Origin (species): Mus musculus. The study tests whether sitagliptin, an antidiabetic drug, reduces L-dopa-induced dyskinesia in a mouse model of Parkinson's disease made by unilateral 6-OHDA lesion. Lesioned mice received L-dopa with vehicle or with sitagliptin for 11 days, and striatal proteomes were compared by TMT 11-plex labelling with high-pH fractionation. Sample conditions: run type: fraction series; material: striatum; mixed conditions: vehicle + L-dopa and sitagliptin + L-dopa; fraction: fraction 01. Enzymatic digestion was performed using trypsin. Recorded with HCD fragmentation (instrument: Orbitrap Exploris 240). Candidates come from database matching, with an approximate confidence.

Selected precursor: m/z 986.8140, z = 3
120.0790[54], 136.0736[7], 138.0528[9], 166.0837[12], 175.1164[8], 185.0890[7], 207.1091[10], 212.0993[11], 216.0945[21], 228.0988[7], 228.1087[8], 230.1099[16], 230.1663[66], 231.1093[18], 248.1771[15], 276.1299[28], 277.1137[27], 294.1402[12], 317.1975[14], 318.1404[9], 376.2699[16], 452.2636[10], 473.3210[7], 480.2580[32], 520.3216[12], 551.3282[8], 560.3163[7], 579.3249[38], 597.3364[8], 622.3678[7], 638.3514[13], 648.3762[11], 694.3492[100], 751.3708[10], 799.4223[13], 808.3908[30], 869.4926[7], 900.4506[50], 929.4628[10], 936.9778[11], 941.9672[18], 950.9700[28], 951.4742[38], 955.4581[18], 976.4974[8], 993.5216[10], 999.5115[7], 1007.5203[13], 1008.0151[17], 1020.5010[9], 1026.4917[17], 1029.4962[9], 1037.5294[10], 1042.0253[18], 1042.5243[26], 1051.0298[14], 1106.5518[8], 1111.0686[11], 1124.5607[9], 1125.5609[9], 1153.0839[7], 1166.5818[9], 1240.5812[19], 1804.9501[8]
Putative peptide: [TMT6plex]-SYVN[Deamidated]GGFAVDK[TMT6plex]SDTISFTQTSQF (confident)
Monoisotopic mass: 2957.4700 Da
Precursor mass error: -16.8 ppm
Protein match: Excitatory amino acid transporter 3 (Slc1a1, P51906)
Organism: Mus musculus
Precursor neutral mass: 2957.420 Da
Fragment ions:
120.0790	immonium F
136.0736	immonium Y
166.0837	y1
212.0993	int TQ-H2O
216.0945	int SQ
230.1099	int TQ
230.1663	tag ion
276.1299	y2-H2O
277.1137	y2-NH3
294.1402	y2
317.1975	b1
452.2636	a2
480.2580	b2
551.3282	a3
560.3163	int DK[TMT6plex]S
579.3249	b3
694.3492	b4
751.3708	b5
799.4223	b11++
808.3908	b6
900.4506	b13++
941.9672	b14-H2O++
950.9700	b14++
951.4742	b14++ isotope
955.4581	b7
1007.5203	b15++
1008.0151	b15++ isotope
1026.4917	b8
1042.0253	b16-H2O++
1042.5243	b16-NH3++
1051.0298	b16++
1124.5607	b17++
1125.5609	b9
1166.5818	b18-NH3++
1240.5812	b10